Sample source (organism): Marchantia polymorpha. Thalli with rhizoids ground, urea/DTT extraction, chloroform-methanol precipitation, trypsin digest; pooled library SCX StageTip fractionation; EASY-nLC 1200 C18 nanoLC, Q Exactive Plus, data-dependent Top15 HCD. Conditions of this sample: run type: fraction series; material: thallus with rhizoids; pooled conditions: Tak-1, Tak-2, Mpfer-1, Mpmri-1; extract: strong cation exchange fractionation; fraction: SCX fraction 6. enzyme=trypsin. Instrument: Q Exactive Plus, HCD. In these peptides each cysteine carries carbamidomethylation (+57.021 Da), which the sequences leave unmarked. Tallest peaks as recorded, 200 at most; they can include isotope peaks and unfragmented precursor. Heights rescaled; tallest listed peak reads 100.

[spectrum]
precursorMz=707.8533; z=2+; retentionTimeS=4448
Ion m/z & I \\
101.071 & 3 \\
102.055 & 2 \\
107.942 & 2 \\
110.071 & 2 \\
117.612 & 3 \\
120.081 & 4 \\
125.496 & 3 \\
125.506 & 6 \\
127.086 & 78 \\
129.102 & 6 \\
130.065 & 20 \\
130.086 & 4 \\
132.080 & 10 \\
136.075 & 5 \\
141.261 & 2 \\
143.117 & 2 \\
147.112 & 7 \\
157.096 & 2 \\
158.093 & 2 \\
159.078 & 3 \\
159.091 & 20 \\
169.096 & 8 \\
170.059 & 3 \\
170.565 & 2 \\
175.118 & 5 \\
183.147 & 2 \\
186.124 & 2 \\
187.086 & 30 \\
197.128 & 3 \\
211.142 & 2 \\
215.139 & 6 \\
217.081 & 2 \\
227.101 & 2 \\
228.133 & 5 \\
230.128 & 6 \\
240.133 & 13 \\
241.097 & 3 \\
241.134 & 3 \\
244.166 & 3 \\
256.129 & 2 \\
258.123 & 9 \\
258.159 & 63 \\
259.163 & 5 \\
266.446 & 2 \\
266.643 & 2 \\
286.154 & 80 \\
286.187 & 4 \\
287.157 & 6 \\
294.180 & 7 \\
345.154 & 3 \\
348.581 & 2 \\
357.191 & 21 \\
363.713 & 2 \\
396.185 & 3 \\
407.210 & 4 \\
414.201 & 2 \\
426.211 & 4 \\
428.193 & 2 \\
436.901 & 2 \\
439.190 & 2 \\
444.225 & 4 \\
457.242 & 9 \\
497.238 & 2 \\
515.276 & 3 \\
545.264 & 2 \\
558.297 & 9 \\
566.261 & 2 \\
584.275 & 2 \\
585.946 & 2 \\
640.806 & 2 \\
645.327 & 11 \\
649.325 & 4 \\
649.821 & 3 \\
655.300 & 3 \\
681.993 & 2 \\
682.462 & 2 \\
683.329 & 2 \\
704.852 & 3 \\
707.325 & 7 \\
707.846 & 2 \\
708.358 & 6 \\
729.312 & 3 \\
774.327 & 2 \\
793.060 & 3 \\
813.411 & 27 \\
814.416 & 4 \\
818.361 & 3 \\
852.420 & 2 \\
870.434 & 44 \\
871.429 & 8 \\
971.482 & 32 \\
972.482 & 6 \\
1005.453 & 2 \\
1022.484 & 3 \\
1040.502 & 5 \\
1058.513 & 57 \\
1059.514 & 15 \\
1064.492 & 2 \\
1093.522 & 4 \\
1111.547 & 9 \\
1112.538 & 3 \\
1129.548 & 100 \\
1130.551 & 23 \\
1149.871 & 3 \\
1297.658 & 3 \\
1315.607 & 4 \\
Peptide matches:
1. VWASTGPASTYFK - 99%
Molecular formula: C67H95N15O19
Bond coverage: 9 of 12
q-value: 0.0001
Precursor neutral mass: 1413.692 Da
Residues whose order the peaks leave open: V1-W2, P7-A8, S9-T10
Fragment ions: 147.11: y(1), 294.18: y(2), 457.24: y(3), 645.33: y(5), 813.41: y(7), 407.21: y(7)++, 870.43: y(8), 971.48: y(9), 1058.51: y(10), 1129.55: y(11), 286.15: b(2), 357.19: b(3), 444.23: b(4), 129.10: y(1)-H2O, 130.09: y(1)-NH3, 852.42: y(8)-H2O, 1040.50: y(10)-H2O, 1111.55: y(11)-H2O, 426.21: b(4)-H2O, 258.16: a(2), 159.08: internal AS, 169.10: internal PA, 230.13: internal WA-CO, 256.13: internal TGP, 258.12: internal WA, 345.15: internal WAS, 120.08: imm(F), 136.08: imm(Y), 159.09: imm(W), 259.16: a(2) iso1, 287.16: b(2) iso1, 814.42: y(7) iso1, 972.48: y(9) iso1, 1059.51: y(10) iso1, 1130.55: y(11) iso1